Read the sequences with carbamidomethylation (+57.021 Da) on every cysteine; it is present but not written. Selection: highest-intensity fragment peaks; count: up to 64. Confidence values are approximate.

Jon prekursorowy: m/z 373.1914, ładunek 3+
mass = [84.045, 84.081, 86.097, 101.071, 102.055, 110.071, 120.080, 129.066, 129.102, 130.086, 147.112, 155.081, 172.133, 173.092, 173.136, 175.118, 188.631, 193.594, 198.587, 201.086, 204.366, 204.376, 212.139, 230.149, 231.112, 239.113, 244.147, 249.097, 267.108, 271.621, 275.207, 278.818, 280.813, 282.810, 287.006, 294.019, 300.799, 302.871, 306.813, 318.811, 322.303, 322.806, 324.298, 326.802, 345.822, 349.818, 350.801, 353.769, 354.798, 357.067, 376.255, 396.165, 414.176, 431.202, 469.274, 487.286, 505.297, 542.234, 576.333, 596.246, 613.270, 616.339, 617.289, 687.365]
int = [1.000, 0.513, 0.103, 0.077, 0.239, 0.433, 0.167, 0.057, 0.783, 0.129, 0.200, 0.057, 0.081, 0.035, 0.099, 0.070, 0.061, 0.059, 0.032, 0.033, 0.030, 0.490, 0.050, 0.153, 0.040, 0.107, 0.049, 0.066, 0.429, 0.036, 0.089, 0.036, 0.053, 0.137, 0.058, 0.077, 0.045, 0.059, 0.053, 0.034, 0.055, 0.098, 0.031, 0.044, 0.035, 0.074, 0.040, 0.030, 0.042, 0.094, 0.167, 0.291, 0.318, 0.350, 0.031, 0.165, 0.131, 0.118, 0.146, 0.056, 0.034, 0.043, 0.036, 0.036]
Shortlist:
  HEFQAETKK 99%
Modified residues: none | Elemental formula: C49H76N14O16 | Theoretical neutral mass: 1116.5564 Da | Intensity explained: 67% | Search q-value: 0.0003 | Species: Mus musculus | Measured neutral mass: 1116.552 Da | Order taken from the database: H1-E2
Identified fragments: 147.112 [y1], 275.207 [y2], 376.255 [y3], 188.631 [y3^2], 505.297 [y4], 576.333 [y5], 267.108 [b2], 414.176 [b3], 542.234 [b4], 271.621 [b4^2], 613.270 [b5], 129.102 [y1-H2O], 130.086 [y1-NH3], 487.286 [y4-H2O], 244.147 [y4-H2O^2], 687.365 [y6-NH3], 249.097 [b2-H2O], 396.165 [b3-H2O], 198.587 [b3-H2O^2], 596.246 [b5-NH3], 239.113 [a2], 84.045 [imm(E-H2O)], 84.081 [imm(K-NH3)], 101.071 [imm(Q)], 102.055 [imm(E)], 110.071 [imm(H)], 120.080 [imm(F)]

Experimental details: The sample derives from Mus musculus. The sample: treatment: anti-DBT antibody pull-down. Enzyme: trypsin. These are HCD spectra acquired on Q Exactive.